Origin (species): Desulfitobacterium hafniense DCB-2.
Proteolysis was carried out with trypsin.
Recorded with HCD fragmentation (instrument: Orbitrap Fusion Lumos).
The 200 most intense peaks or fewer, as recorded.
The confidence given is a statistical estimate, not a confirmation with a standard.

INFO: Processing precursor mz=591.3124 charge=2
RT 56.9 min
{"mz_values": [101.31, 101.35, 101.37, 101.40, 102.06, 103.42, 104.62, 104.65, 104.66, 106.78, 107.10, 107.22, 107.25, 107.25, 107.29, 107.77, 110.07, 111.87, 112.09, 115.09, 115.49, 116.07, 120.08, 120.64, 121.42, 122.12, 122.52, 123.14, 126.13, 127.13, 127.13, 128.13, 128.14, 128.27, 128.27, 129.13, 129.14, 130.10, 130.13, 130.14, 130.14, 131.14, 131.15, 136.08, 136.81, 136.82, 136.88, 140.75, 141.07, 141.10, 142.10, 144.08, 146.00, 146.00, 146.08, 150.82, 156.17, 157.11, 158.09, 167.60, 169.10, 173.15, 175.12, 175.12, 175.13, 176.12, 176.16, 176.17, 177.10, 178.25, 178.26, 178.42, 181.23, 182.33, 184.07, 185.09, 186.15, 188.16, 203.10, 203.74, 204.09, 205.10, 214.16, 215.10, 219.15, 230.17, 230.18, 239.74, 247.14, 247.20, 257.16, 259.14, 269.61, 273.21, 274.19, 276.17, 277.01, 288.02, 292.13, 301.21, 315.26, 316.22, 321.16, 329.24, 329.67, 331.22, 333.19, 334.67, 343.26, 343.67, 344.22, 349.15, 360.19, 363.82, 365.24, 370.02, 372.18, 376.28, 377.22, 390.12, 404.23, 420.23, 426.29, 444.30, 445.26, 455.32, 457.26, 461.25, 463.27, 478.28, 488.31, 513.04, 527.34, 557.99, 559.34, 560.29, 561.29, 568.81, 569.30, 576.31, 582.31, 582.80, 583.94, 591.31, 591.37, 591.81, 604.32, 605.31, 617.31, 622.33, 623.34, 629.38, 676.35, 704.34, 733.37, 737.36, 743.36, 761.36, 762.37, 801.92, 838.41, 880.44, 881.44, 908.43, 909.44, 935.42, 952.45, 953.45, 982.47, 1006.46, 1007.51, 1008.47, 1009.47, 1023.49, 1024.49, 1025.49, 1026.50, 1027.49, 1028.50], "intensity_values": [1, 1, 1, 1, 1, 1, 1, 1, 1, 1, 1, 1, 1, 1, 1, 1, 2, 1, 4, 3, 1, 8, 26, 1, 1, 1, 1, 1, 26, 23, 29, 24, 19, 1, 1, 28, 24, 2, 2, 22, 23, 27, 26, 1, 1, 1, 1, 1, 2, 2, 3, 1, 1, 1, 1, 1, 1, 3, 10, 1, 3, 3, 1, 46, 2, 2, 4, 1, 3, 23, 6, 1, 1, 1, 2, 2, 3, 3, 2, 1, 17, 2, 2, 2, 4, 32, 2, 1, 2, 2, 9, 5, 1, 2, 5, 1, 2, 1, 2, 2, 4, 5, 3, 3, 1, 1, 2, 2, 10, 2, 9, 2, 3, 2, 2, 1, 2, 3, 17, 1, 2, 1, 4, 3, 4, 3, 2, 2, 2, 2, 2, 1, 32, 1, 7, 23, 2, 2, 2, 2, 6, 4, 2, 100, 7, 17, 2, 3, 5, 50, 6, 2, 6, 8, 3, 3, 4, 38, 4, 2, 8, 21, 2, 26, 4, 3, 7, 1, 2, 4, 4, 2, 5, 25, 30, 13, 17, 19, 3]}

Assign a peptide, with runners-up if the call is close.
[+229.1629]-NTDGSGFVR (firm, 99%)

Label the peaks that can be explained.
175.12  y1+
274.19  y2+
478.28  y4+
622.33  y6+
737.36  y7+
838.41  y8+
344.22  b1+
445.26  b2+
560.29  b3+
617.31  b4+
704.34  b5+
761.36  b6+
908.43  b7+
1007.51  b8+
157.11  y1-H2O+
158.09  y1-NH3+
257.16  y2-NH3+
404.23  y3-NH3+
461.25  y4-NH3+
604.32  y6-H2O+
605.31  y6-NH3+
743.36  b6-H2O+
316.22  a1+
676.35  a5+
733.37  a6+
880.44  a7+
582.31  precursor-H2O++
591.31  precursor++
177.10  internal-GF-CO
205.10  internal-GF
219.15  internal-FV-CO
247.14  internal-FV
292.13  internal-SGF
349.15  internal-GSGF
112.09  Imm-R-NH3
120.08  Imm-F
230.17  cleaved tag
126.13  reporter ion
127.13  reporter ion
127.13  reporter ion
128.13  reporter ion
128.14  reporter ion
129.13  reporter ion
129.14  reporter ion
130.13  reporter ion
130.14  reporter ion
130.14  reporter ion
131.14  reporter ion
131.15  reporter ion
176.12  y1+ isotope
561.29  b3+ isotope
591.81  precursor++ isotope
623.34  y6+ isotope
762.37  b6+ isotope
881.44  a7+ isotope
909.44  b7+ isotope

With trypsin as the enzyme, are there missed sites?
It has none.

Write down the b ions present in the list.
b1, b2, b3, b4, b5, b6, b7 and b8.